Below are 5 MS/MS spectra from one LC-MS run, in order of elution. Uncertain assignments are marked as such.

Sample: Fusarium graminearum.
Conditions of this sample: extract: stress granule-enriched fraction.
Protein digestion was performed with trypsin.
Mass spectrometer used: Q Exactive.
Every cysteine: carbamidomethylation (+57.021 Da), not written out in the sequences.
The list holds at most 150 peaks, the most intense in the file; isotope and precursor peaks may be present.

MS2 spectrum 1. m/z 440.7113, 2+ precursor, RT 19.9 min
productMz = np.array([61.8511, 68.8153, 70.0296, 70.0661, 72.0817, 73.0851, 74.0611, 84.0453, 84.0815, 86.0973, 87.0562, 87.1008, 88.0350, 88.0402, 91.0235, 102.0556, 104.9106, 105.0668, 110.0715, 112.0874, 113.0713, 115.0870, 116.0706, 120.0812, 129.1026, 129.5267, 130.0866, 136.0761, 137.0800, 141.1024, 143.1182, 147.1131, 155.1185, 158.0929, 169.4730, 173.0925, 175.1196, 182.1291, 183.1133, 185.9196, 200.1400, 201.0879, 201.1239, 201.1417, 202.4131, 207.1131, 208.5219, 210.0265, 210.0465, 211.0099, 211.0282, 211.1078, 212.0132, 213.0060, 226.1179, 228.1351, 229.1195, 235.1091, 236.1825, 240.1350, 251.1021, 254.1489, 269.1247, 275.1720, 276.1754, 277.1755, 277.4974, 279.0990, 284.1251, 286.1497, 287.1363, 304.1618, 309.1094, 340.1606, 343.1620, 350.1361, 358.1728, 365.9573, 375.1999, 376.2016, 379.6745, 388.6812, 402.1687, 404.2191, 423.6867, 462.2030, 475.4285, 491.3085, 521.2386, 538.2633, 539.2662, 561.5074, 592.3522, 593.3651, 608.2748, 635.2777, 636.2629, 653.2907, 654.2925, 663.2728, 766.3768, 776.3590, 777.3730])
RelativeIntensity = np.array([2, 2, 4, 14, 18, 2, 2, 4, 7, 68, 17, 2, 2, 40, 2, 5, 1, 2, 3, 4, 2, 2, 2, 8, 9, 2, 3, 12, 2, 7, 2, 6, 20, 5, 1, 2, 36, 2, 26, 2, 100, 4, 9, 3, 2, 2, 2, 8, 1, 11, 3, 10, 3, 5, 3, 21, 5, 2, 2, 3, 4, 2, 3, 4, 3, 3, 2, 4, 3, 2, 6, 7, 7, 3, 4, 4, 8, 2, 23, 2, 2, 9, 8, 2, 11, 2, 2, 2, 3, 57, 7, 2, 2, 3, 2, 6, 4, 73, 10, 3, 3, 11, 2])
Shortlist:
* NLDYAER [90%]
Calculated mass: 879.4086 Da; Precursor error: -0.7 ppm; Matched intensity: 66%
Peak identities: 84.0453 [E-H2O immonium] | 86.0973 [L/I immonium] | 87.0562 [a1] | 87.1008 [L/I immonium 13C] | 88.0402 [D immonium] | 102.0556 [E immonium] | 112.0874 [R-NH3 immonium] | 136.0761 [Y immonium] | 137.0800 [Y immonium 13C] | 158.0929 [y1-NH3] | 173.0925 [int AE-CO] | 175.1196 [y1] | 200.1400 [a2] | 201.0879 [int AE] | 201.1239 [int LD-CO] | 201.1417 [a2 13C] | 207.1131 [int YA-CO] | 211.1078 [b2-NH3] | 228.1351 [b2] | 229.1195 [int LD] | 235.1091 [int YA] | 251.1021 [int DY-CO] | 279.0990 [int DY] | 286.1497 [y2-H2O] | 287.1363 [y2-NH3] | 304.1618 [y2] | 343.1620 [b3] | 350.1361 [int DYA] | 358.1728 [y3-NH3] | 375.1999 [y3] | 376.2016 [y3 13C] | 521.2386 [y4-NH3] | 538.2633 [y4] | 539.2662 [y4 13C] | 635.2777 [y5-H2O] | 636.2629 [y5-NH3] | 653.2907 [y5] | 654.2925 [y5 13C] | 766.3768 [y6]

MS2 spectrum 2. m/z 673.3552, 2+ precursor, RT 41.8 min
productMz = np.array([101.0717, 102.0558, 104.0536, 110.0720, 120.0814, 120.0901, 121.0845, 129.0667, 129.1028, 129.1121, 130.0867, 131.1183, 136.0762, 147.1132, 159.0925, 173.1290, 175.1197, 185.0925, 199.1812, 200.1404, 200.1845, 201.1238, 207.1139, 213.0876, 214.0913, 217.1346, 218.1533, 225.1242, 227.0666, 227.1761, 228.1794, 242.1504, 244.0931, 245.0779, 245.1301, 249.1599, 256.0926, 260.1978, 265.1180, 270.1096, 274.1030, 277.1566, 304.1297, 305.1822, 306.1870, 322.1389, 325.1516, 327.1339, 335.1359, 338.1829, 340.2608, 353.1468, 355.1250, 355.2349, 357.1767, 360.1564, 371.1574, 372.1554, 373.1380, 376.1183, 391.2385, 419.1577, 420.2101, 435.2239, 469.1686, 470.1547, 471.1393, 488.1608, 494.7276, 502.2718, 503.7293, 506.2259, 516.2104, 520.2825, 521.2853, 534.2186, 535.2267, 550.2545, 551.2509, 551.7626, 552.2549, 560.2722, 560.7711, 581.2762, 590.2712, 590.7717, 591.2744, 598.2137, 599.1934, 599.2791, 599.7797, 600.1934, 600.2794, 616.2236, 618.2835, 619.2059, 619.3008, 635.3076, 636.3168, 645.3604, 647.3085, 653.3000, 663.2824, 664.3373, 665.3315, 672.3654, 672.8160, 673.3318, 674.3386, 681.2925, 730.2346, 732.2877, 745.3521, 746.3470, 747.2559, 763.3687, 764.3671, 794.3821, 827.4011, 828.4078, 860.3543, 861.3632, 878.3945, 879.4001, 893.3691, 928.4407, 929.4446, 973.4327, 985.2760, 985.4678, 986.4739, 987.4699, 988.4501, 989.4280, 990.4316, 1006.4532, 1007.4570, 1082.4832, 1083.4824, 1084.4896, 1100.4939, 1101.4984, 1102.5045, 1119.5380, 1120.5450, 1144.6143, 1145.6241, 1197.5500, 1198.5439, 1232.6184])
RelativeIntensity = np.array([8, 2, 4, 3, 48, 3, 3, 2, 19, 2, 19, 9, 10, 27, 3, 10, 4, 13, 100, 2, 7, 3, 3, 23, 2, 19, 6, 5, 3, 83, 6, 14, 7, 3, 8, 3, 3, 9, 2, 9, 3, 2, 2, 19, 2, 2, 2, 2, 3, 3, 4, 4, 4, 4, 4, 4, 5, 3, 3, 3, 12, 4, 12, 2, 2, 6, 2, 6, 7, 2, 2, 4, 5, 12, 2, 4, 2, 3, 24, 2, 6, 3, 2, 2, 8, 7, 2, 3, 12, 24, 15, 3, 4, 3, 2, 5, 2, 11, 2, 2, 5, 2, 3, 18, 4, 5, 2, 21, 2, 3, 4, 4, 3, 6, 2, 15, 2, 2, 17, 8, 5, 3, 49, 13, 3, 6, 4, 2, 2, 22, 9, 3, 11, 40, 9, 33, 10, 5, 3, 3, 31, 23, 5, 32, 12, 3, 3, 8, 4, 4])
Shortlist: unassigned
Some peaks fit a peptide that may have been co-isolated: FPDGTYIMDSAK (2+), giving 147.1132 [y1] | 245.1301 [b2] | 305.1822 [y3] | 360.1564 [b3] | 420.2101 [y4] | 551.2509 [y5] | 664.3373 [y6] | 681.2925 [b6] | 827.4011 [y7] | 928.4407 [y8] | 985.4678 [y9] | 1100.4939 [y10] | 1197.5500 [y11]

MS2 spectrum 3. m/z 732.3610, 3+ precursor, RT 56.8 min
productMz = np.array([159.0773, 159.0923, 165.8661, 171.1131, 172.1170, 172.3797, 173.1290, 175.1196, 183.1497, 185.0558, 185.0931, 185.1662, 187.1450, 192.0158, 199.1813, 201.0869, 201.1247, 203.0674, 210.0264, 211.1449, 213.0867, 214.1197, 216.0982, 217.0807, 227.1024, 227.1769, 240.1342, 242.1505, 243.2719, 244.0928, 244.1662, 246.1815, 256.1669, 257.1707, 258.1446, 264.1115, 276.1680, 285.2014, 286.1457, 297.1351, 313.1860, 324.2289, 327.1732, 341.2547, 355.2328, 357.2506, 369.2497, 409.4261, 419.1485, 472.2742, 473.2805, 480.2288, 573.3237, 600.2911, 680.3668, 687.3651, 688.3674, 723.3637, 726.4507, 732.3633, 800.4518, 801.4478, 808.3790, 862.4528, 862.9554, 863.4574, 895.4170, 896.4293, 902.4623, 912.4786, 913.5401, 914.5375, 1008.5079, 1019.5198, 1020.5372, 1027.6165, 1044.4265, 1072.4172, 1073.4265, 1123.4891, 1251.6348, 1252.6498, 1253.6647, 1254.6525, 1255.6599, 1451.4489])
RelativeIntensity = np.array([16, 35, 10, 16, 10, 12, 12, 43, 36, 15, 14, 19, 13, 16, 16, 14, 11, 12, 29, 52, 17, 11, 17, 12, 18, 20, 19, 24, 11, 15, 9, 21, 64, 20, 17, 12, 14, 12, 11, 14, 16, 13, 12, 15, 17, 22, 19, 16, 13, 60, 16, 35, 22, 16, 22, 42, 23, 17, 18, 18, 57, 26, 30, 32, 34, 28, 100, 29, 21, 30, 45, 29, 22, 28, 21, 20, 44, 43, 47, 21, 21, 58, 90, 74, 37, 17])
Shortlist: no peptide assigned

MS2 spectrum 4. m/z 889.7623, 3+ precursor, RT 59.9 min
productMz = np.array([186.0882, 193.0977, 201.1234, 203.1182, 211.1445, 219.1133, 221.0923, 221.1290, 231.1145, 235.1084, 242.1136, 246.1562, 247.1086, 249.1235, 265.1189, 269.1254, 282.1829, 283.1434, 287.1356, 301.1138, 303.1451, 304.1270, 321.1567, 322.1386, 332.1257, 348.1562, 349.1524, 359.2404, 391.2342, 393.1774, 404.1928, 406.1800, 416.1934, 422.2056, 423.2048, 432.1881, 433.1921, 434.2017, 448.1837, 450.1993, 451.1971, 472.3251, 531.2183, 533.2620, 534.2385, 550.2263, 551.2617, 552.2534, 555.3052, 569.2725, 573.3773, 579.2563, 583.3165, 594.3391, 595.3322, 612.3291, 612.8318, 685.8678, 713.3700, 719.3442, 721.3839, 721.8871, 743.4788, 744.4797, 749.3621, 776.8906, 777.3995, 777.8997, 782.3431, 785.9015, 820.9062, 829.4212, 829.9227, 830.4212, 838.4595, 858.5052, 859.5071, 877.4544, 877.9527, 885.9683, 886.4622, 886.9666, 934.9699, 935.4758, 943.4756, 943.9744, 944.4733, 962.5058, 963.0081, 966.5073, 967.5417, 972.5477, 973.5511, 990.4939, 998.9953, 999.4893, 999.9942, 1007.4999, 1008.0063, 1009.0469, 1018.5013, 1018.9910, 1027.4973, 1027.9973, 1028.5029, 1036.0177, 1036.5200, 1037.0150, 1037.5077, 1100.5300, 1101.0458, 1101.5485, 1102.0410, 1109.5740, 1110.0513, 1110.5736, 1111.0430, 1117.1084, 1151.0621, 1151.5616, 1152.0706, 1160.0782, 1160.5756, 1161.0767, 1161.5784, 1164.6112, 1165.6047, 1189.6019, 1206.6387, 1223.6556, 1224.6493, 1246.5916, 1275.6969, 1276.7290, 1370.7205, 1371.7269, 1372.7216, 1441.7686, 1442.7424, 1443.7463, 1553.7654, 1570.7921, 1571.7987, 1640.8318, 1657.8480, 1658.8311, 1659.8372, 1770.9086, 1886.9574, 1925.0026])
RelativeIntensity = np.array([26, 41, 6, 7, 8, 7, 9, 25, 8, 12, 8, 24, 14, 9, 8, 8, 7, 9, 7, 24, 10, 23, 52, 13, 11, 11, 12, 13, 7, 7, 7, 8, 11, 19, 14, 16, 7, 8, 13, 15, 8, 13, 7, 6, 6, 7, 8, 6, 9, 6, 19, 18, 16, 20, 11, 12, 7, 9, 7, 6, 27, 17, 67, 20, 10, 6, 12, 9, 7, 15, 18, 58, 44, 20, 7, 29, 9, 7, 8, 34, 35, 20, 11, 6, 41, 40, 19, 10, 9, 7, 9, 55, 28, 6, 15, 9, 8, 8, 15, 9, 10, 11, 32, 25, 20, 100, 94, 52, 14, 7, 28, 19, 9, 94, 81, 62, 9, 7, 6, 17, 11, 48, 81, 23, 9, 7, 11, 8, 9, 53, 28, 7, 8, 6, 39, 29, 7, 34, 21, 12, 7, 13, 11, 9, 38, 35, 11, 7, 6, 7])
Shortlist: unidentified

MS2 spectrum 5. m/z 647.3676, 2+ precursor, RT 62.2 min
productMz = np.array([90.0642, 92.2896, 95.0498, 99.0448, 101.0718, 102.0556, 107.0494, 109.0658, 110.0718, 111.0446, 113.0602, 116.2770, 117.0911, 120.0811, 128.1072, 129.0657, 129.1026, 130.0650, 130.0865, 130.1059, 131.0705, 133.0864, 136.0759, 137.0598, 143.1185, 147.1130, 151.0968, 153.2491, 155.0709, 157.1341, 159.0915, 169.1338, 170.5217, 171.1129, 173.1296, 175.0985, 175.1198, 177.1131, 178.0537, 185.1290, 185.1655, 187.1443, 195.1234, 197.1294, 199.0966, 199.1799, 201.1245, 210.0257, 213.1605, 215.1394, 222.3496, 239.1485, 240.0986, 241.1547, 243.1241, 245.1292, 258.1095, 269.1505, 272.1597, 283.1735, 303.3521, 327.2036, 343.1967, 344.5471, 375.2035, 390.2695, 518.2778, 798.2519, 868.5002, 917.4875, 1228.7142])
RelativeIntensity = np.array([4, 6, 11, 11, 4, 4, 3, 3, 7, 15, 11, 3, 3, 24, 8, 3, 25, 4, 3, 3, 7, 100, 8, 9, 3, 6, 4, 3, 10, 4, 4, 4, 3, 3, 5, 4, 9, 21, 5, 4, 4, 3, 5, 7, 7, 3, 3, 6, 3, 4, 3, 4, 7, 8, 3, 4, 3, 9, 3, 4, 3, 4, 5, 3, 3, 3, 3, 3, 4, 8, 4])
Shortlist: not identified